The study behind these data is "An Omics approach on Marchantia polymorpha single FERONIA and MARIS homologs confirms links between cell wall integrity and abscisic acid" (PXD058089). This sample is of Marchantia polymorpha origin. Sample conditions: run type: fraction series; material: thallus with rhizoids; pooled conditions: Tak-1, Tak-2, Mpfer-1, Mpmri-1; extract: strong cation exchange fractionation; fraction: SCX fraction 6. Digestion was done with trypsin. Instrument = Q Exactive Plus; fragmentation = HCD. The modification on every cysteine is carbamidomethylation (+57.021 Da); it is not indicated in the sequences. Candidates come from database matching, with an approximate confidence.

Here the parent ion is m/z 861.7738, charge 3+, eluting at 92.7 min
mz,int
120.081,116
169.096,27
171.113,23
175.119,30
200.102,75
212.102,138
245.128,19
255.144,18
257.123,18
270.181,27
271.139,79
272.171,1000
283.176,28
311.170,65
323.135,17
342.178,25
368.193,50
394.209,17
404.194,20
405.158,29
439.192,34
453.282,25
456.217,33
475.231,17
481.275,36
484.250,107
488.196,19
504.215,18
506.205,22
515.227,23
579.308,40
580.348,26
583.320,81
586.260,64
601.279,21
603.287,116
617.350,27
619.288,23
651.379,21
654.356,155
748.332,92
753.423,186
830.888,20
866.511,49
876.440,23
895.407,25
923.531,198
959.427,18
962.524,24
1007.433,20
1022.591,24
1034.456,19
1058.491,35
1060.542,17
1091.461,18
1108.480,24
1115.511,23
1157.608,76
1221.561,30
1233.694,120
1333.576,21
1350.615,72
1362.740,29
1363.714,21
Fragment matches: 272.171 -> y2; 923.531 -> y9; 753.423 -> y7; 654.356 -> y6; 212.102 -> int PN; 1233.694 -> y12; 603.287 -> b6; 120.081 -> immonium F; 484.250 -> y4; 748.332 -> int PFCTIE; 583.320 -> y5; 271.139 -> b3; 200.102 -> b2; 1350.615 -> b12; 311.170 -> int PNV; 586.260 -> b6-NH3; 368.193 -> int PNVG; 866.511 -> y8; 481.275 -> int PNVGI; 439.192 -> b5-NH3; 456.217 -> b5; 175.119 -> y1; 1221.561 -> b11; 1362.740 -> y13; 405.158 -> int PFC; 617.350 -> y12 2+; 270.181 -> int VGI; 580.348 -> int PNVGIV; 342.178 -> b4; 1108.480 -> b10; 1022.591 -> y10; 171.113 -> int GI; 619.288 -> int PFCTI; 506.205 -> int PFCT; 1333.576 -> b12-NH3; 404.194 -> int AANF; 1007.433 -> b9; 245.128 -> int FP; 1091.461 -> b10-NH3; 504.215 -> int CTIE; 257.123 -> int AAN; 255.144 -> y2-NH3
Peptide: AQAANFPFCTIEPNVGIVAVPDPR [99%]
Monoisotopic mass: 2582.2951 Da
Intensity explained: 86%
Bonds covered: 18 of 23
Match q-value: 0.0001
Neutral mass: 2582.300 Da
Order not fixed by the main ion series: A1-Q2, P7-C9, P13-N14, P21-D22